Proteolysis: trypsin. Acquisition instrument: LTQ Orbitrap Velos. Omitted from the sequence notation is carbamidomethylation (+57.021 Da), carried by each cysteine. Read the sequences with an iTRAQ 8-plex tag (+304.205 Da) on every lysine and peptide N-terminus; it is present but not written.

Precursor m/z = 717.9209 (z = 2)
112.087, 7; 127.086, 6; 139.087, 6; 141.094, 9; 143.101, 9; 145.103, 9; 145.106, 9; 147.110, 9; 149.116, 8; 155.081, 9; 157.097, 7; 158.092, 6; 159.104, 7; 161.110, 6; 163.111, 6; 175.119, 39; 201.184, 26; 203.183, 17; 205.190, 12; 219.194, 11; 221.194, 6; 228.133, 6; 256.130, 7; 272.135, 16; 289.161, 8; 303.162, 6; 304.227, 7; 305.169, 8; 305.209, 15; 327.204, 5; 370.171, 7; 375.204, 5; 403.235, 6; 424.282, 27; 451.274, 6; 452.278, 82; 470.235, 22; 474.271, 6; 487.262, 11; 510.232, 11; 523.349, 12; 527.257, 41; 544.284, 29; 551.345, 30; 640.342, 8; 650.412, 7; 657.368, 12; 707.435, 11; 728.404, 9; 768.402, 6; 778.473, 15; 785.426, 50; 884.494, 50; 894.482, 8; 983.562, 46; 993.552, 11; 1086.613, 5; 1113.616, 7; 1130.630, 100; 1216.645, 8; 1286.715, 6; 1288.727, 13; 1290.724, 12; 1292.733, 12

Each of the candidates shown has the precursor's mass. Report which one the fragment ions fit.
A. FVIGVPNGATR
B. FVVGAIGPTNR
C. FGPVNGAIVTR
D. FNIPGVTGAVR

FVVGAIGPTNR, choice B.

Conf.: high, 99%
Fragment annotation:
y1+ 175.119
y2+ 289.161
y4+ 487.262
y5+ 544.284
y6+ 657.368
y7+ 728.404
y8+ 785.426
y9+ 884.494
y10+ 983.562
b1+ 452.278
b2+ 551.345
b3+ 650.412
b4+ 707.435
b5+ 778.473
y1-NH3+ 158.092
y2-NH3+ 272.135
y4-NH3+ 470.235
y5-NH3+ 527.257
y6-NH3+ 640.342
y8-NH3+ 768.402
a1+ 424.282
a2+ 523.349
int. GP-CO 127.086
int. GP 155.081
int. VG 157.097
int. VGA 228.133
int. GPT 256.130
int. VVGA 327.204
int. GPTN 370.171
immonium R-NH3 112.087